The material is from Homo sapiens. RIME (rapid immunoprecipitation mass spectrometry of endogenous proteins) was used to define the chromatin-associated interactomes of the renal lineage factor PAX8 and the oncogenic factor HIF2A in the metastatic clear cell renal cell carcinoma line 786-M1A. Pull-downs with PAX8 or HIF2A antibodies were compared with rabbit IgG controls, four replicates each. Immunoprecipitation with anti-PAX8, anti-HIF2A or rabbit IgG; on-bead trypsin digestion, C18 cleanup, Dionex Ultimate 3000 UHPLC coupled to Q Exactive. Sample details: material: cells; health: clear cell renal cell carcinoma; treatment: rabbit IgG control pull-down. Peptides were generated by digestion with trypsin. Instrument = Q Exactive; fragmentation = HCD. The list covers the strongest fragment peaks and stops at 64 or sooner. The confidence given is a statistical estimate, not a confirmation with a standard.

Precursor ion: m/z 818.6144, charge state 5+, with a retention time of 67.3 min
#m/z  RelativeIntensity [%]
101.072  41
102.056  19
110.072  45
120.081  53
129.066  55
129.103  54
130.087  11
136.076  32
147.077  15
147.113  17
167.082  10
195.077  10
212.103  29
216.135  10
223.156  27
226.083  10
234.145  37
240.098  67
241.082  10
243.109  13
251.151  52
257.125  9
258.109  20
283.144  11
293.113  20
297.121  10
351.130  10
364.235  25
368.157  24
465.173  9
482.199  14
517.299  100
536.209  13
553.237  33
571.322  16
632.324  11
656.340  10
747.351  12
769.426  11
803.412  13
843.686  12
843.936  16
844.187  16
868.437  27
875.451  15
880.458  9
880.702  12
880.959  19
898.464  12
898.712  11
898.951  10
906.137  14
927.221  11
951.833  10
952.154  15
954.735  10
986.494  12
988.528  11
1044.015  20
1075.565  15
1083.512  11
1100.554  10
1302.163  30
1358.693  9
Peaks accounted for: {"y1 +K": 147.113, "y2 +S": 234.145, "y5 +PSV": 517.299, "y6 +D": 632.324, "y7 +D": 747.351, "y8 +K": 875.451, "y9 +L": 988.528, "y10 +S": 1075.565, "y23++": 1302.163, "y23+++": 868.437, "y24++ +L": 1358.693, "y24+++": 906.137, "b2 +EQ": 258.109, "y1-H2O": 129.103, "y1-NH3": 130.087, "y2-H2O": 216.135, "b2-H2O": 240.098, "b2-NH3": 241.082, "b3-H2O": 368.157, "b4-H2O": 482.199, "b5-H2O": 553.237, "a1": 102.056, "int. PN": 212.103, "int. LH-CO": 223.156, "int. QN": 243.109, "int. LH": 251.151, "int. QQ": 257.125, "int. YE": 293.113, "int. ILH": 364.235, "imm(Q)": 101.072, "imm(H)": 110.072, "imm(F)": 120.081, "imm(Y)": 136.076}
Likeliest peptide: EQQNAFYEILHLPNLTEEQRN[+0.9840]GFIQSLKDDPSVSK
Match confidence: 65%
Other contenders: EQQNAFYEILHLPN[+0.9840]LTEEQRNGFIQSLKDDPSVSK, probability 15%
These differ only in where the modification sits.